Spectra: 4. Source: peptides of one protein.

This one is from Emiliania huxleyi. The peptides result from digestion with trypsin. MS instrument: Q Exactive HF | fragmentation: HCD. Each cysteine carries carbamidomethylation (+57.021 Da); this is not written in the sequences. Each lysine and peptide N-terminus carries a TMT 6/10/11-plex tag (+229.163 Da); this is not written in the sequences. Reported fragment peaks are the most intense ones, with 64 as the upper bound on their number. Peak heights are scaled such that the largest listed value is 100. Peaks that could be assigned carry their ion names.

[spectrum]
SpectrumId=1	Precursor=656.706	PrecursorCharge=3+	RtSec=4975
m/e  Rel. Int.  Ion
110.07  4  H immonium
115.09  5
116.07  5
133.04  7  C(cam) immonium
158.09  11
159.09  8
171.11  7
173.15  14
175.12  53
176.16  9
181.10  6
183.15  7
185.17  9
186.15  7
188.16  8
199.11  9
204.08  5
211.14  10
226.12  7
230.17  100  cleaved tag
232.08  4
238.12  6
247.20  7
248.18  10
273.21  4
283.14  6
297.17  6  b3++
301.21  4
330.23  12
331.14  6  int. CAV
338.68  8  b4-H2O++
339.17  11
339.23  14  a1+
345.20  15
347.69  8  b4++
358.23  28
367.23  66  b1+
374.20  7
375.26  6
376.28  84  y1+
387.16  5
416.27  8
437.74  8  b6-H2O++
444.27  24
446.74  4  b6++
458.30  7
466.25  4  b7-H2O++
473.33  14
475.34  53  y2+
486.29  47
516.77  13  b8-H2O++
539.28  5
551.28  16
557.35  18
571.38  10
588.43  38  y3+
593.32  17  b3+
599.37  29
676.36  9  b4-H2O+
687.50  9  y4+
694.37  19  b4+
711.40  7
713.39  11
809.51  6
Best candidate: HPETPTGTCAVLVK
Match confidence: confident
Other candidates: none in contention

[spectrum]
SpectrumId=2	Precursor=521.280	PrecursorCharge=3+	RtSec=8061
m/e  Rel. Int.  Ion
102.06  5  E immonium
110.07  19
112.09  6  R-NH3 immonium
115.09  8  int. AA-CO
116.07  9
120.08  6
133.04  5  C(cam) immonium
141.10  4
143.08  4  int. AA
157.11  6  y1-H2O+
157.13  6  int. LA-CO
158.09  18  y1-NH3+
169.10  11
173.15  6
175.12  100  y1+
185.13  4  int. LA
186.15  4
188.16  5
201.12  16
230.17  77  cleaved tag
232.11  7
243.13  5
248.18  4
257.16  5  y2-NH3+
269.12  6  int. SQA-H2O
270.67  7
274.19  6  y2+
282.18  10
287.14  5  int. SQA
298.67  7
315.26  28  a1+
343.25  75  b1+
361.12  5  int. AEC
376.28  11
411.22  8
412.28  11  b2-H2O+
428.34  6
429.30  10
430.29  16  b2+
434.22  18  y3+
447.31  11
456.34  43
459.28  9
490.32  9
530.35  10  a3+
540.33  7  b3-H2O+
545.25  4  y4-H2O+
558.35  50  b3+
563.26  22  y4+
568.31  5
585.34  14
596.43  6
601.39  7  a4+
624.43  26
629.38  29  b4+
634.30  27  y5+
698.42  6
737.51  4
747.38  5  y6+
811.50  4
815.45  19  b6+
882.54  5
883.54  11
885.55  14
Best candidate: LSQAADLAECVR
Match confidence: confident
Other candidates: none in contention

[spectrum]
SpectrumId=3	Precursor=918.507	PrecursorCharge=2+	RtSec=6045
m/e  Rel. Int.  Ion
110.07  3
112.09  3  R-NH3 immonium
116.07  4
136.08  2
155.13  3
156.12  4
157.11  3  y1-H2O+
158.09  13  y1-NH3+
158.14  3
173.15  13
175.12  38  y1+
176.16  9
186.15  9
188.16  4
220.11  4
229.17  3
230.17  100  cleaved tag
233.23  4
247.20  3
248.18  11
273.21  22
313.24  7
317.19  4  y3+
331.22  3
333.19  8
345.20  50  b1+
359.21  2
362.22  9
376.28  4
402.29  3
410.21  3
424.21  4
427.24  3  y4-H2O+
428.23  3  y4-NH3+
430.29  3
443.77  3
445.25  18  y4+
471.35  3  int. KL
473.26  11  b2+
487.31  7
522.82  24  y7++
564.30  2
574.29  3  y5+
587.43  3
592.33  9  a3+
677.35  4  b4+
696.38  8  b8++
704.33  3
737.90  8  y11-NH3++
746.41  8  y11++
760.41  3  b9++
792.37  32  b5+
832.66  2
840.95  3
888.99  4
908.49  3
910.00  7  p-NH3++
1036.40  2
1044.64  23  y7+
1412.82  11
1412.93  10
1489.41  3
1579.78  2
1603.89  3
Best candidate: DQFGDKLEQAAR
Match confidence: confident
Other candidates: none in contention

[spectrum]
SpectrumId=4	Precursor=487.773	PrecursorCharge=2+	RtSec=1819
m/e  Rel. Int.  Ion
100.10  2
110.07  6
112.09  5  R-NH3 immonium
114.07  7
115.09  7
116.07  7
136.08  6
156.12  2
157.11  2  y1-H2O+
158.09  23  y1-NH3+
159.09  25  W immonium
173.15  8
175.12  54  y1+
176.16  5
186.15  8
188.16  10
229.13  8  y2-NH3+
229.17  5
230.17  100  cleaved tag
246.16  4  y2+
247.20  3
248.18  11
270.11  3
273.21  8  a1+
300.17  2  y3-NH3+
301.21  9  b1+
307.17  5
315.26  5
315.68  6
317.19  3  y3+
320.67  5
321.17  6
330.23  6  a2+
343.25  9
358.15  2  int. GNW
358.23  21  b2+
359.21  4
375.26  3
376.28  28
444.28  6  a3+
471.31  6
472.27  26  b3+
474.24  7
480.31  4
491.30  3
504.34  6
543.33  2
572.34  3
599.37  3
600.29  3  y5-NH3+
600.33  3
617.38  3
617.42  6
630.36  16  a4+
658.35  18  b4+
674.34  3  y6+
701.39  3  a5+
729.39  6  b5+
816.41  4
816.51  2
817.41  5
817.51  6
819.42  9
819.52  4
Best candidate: AGNWAAR
Match confidence: confident
Other candidates: none in contention

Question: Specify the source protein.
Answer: Adenosine kinase (EMIHUDRAFT_434127, R1F2Z0).

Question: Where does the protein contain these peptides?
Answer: DQFGDKLEQAAR (89-100), HPETPTGTCAVLVK (111-124), LSQAADLAECVR (304-315), AGNWAAR (316-322).

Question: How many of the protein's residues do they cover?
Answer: Coverage = 45/340 residues = 13%.